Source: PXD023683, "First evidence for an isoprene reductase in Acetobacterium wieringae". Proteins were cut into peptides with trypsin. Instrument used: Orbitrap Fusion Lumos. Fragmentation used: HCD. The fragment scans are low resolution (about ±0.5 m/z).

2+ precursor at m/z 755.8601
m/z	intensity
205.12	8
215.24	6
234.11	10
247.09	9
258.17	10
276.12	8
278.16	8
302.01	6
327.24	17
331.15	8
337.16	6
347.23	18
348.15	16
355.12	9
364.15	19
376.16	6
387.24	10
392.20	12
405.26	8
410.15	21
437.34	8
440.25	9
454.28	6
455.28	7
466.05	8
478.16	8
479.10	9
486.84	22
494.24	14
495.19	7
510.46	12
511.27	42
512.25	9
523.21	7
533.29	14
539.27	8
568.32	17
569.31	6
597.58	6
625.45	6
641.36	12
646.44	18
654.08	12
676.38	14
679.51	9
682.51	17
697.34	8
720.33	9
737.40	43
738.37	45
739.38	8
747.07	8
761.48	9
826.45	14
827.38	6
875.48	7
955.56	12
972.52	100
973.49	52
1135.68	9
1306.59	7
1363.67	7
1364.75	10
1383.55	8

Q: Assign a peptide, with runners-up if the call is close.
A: FGGGGYPNDLKEEK
Confidence: 0.99
Also possible: none

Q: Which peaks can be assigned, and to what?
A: 276.12 -> y2 | 405.26 -> y3 | 533.29 -> y4 | 646.44 -> y5 | 761.48 -> y6 | 875.48 -> y7 | 972.52 -> y8 | 486.84 -> y8^2 | 1135.68 -> y9 | 568.32 -> y9^2 | 625.45 -> y11^2 | 1306.59 -> y12 | 654.08 -> y12^2 | 1363.67 -> y13 | 682.51 -> y13^2 | 205.12 -> b2 | 376.16 -> b5 | 539.27 -> b6 | 1364.75 -> b13 | 258.17 -> y2-H2O | 387.24 -> y3-H2O | 955.56 -> y8-NH3 | 234.11 -> a3 | 511.27 -> a6 | 747.07 -> p-H2O^2 | 973.49 -> y8 isotope